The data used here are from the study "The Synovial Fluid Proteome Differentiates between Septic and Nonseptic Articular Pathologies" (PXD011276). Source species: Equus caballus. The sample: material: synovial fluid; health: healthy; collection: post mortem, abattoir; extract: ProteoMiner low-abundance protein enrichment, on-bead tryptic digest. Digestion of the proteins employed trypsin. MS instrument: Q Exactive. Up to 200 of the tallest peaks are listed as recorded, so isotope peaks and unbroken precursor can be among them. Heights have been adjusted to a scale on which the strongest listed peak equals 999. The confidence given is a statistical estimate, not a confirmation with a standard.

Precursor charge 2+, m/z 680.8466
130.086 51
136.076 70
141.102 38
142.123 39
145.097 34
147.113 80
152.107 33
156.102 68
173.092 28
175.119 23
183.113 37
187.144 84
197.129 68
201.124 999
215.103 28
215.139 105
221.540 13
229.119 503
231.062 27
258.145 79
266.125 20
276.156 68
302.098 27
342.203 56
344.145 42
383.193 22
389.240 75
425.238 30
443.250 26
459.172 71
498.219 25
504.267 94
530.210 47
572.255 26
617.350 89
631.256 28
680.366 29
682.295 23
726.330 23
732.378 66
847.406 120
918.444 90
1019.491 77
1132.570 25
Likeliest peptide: DILTAN[+0.9840]DIDIEK
Estimated probability: 0.99
Elemental formula: C58H97N13O24 | Precursor mass error: +1.3 ppm | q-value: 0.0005 | Species: Equus caballus | Precursor neutral mass: 1359.679 Da
Peak assignments:
m/z 147.113: y1
m/z 276.156: y2
m/z 389.240: y3
m/z 504.267: y4
m/z 617.350: y5
m/z 732.378: y6
m/z 847.406: y7
m/z 918.444: y8
m/z 1019.491: y9
m/z 1132.570: y10
m/z 229.119: b2
m/z 342.203: b3
m/z 443.250: b4
m/z 130.086: y1-17
m/z 258.145: y2-18
m/z 425.238: b4-18
m/z 726.330: b7-18
m/z 201.124: a2
m/z 145.097: internal TA-28
m/z 173.092: internal TA
m/z 187.144: internal LT-28
m/z 197.129: internal LT-18
m/z 215.139: internal LT
m/z 231.062: internal N[+0.9840]D
m/z 302.098: internal AN[+0.9840]D
m/z 344.145: internal N[+0.9840]DI
m/z 459.172: internal N[+0.9840]DID